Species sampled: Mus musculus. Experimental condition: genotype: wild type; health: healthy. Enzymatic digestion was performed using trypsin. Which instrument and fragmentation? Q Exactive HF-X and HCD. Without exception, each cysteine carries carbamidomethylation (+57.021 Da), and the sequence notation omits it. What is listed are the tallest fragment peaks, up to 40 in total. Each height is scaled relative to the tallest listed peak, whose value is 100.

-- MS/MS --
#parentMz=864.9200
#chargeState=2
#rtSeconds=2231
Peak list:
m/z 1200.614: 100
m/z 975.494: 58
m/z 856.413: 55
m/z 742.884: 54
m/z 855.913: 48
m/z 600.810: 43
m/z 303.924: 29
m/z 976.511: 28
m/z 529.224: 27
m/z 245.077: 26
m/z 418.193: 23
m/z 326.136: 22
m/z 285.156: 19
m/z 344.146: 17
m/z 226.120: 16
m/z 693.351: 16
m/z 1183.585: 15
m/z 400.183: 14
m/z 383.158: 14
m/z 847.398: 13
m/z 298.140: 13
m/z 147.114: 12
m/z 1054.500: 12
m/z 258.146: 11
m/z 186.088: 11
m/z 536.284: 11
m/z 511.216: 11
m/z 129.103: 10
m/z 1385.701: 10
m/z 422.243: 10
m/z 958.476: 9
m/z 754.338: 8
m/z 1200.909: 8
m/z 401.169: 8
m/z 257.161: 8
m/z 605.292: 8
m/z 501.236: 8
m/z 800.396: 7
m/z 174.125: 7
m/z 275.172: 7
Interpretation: EDVGQPQPGRENFQK
Assignment confidence: firm, 99%
Modified residues: none; Calculated monoisotopic mass: 1727.8227 Da; Precursor error: +1.6 ppm; Intensity explained: 82%; Bonds covered: 10 of 14; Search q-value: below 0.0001; From protein: Transgelin-2 (Tagln2, Q9WVA4); Protein positions: 40-54; Measured neutral mass: 1727.825 Da
Peak annotations: y1-H2O = 129.10, y1 = 147.11, internal GQ = 186.09, internal QP = 226.12, b2 = 245.08, y2-H2O = 257.16, y2-NH3 = 258.15, y2 = 275.17, internal VGQ = 285.16, b3-H2O = 326.14, b3 = 344.15, b4-H2O = 383.16, internal DVGQ = 400.18, b4 = 401.17, y3 = 422.24, b5-H2O = 511.22, b5 = 529.22, y4 = 536.28, y10 2+ = 600.81, y12 2+ = 693.35, y13 2+ = 742.88, b7 = 754.34, y14 2+ = 800.40, parent-H2O 2+ = 855.91, parent-NH3 2+ = 856.41, y8-NH3 = 958.48, y8 = 975.49, y10-NH3 = 1183.59, y10 = 1200.61, y12 = 1385.70